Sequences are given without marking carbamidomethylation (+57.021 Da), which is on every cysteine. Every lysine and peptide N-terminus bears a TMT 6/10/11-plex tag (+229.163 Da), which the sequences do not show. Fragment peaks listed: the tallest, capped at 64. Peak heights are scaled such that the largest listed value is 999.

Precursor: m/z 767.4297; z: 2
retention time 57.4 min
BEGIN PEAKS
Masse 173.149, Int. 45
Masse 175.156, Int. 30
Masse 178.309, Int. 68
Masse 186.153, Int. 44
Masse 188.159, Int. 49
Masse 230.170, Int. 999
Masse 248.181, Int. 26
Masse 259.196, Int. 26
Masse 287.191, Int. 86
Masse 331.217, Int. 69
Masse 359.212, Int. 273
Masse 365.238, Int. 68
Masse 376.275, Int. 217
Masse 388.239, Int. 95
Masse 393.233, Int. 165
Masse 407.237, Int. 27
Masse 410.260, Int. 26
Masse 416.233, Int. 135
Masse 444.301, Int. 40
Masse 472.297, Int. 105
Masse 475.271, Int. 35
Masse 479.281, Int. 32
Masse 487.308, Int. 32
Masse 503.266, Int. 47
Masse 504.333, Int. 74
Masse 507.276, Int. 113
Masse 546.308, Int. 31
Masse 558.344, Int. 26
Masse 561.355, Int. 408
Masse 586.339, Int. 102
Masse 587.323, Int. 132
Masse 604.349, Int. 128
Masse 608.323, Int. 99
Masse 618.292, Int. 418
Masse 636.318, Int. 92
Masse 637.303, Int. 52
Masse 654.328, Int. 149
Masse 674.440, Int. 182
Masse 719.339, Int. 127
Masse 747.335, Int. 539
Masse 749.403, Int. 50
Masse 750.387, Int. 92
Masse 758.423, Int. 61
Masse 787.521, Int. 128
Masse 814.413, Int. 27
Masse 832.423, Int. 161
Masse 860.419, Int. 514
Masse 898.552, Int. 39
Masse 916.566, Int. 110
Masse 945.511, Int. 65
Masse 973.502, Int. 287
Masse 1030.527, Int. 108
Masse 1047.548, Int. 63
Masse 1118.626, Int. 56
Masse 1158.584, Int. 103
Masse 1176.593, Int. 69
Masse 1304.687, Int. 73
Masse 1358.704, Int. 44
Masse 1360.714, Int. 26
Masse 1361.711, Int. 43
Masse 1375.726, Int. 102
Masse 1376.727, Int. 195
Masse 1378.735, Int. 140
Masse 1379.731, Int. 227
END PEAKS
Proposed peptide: GESDELIGQK, probability 0.99
Intensity explained: 62% | Bond coverage: 9 of 9 | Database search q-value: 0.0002 | Species: Mus musculus | Stretches of unproven order: none
Interpreted peaks: 230.17 (cleaved tag), 259.20 (a1), 287.19 (b1), 376.28 (y1), 388.24 (a2), 416.23 (b2), 475.27 (a3), 487.31 (y2-NH3), 503.27 (b3), 504.33 (y2), 561.36 (y3), 618.29 (b4), 674.44 (y4), 719.34 (a5), 747.34 (b5), 758.42 (p-H2O++), 787.52 (y5), 832.42 (a6), 860.42 (b6), 898.55 (y6-H2O), 916.57 (y6), 945.51 (a7), 973.50 (b7), 1030.53 (b8), 1118.63 (y8), 1158.58 (b9)

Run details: The sample comes from Mus musculus. Protease: trypsin. Recorded with HCD fragmentation (instrument: Orbitrap Fusion Lumos).